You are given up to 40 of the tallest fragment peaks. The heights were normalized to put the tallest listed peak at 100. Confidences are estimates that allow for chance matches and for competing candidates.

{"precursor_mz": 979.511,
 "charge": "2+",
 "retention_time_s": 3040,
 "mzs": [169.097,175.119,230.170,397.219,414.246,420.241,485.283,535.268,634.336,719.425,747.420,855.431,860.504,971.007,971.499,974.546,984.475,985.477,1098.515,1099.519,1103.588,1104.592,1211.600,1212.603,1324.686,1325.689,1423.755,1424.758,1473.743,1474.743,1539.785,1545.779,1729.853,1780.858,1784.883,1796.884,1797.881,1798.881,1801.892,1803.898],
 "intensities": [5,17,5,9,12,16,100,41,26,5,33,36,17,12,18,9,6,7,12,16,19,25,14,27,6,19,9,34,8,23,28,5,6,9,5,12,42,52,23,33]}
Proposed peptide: (+304.21)-DDVILNEPSADAPAAR
ID confidence: 0.99
Mods: a TMTpro tag on the N-terminus
Cleavages seen: 10 of 15
Source protein: Integral membrane protein 2B (Itm2b, O89051)
Position in protein: 96-111
Protein's organism: Mus musculus
Residues the ladder does not order: P8-D11, P13-A15
Fragment ions: 169.097 (int(AP)), 175.119 (y1), 397.219 (y4-NH3), 414.246 (y4), 420.241 (b1), 485.283 (y5), 535.268 (b2), 634.336 (b3), 719.425 (a4), 747.420 (b4), 855.431 (y9), 860.504 (b5), 974.546 (b6), 984.475 (y10), 985.477 (y10 isotope), 1098.515 (y11), 1099.519 (y11 isotope), 1103.588 (b7), 1104.592 (b7 isotope), 1211.600 (y12), 1324.686 (y13), 1423.755 (y14), 1473.743 (b11)

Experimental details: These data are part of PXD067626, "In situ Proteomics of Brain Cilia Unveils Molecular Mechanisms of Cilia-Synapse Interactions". The sample was obtained from Mus musculus. Peptides were produced with trypsin as the protease. The peptide ions were fragmented by HCD.